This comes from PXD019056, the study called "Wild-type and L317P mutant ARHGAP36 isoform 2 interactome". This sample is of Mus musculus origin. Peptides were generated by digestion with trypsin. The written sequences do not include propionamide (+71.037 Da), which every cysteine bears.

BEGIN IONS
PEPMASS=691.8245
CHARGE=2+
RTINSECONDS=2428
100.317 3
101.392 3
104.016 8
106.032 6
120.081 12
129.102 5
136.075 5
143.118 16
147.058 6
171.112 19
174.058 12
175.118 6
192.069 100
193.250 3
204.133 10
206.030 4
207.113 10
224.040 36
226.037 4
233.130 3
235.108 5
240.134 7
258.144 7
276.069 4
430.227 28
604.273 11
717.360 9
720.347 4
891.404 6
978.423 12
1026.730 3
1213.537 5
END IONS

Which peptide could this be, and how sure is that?
VASFSCLCPEGK
How sure: firm, 99%

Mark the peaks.
y2	204.133
y4	430.227
y5	604.273
y6	717.360
y7	891.404
b2	171.112
b3	258.144
y1-H2O	129.102
b3-H2O	240.134
a2	143.118
imm. F	120.081

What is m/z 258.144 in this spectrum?
m/z 258.144 is b3: the first 3 residues (VAS), charge 1+.

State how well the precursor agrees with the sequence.
Calculation gives m/z 691.8258, hence an error of -1.9 ppm.

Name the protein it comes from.
Neurogenic locus notch homolog protein 2 (Notch2, O35516), residues 357 to 368.